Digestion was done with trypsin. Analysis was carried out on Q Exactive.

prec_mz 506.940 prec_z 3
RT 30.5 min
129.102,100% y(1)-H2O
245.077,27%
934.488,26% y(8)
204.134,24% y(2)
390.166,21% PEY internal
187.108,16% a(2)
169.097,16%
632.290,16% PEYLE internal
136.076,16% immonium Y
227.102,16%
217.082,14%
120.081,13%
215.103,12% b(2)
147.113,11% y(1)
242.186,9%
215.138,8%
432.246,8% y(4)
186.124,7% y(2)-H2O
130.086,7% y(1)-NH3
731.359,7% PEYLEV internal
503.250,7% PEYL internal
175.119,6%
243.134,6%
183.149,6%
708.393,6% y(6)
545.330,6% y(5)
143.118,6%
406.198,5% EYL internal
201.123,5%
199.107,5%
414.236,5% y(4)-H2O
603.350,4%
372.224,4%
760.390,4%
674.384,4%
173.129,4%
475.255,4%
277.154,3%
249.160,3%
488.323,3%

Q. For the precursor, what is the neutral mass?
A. That works out to 1517.798 Da: (m/z − 1.00728) × 3.

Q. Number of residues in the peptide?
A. 13 amino acid residues.

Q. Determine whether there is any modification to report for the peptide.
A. Negative.

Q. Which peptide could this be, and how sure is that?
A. VDELKPEYLEVGK
Match probability: 0.99

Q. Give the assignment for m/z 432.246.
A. m/z 432.246 represents y(4), namely the last 4 residues (EVGK), charge 1+.

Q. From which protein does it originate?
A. Guanine nucleotide-binding protein subunit beta-like protein (AA0117_g9252, A0A177DM67, Alternaria alternata), residues 267 to 279.

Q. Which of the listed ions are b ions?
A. b2.